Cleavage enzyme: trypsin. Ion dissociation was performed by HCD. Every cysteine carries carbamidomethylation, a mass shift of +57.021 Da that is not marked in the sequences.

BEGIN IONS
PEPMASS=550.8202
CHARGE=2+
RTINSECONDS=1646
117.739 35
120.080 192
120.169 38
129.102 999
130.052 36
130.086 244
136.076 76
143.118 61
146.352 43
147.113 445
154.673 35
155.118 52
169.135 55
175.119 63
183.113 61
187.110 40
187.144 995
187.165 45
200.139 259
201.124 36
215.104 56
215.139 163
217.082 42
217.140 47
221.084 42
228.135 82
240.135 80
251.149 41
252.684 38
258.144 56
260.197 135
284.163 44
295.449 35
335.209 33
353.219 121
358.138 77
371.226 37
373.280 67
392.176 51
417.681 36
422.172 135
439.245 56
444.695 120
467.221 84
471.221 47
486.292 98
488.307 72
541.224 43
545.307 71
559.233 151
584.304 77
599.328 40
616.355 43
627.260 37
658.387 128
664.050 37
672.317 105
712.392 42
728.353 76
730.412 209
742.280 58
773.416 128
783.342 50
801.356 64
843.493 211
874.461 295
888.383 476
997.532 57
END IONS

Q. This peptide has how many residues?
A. Residues: 9.

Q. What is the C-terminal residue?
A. Lysine, K.

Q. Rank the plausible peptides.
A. {"[+42.0106]-SKLNQDLLK": 0.98}

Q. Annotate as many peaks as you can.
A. 129.102 is y1-H2O | 130.052 is b1 | 130.086 is y1-NH3 | 147.113 is y1 | 240.135 is b2-H2O | 258.144 is b2 | 260.197 is y2 | 353.219 is b3-H2O | 358.138 is internal NQD | 371.226 is b3 | 373.280 is y3 | 471.221 is internal LNQD | 486.292 is y8++ | 488.307 is y4 | 616.355 is y5 | 712.392 is y6-H2O | 728.353 is b6 | 730.412 is y6 | 843.493 is y7

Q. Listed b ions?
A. b1, b2, b3 and b6.

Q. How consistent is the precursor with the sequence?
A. With a calculated m/z of 550.8191, the error comes to +1.9 ppm.

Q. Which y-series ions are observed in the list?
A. y1, y2, y3, y4, y5, y6, y7 and y8.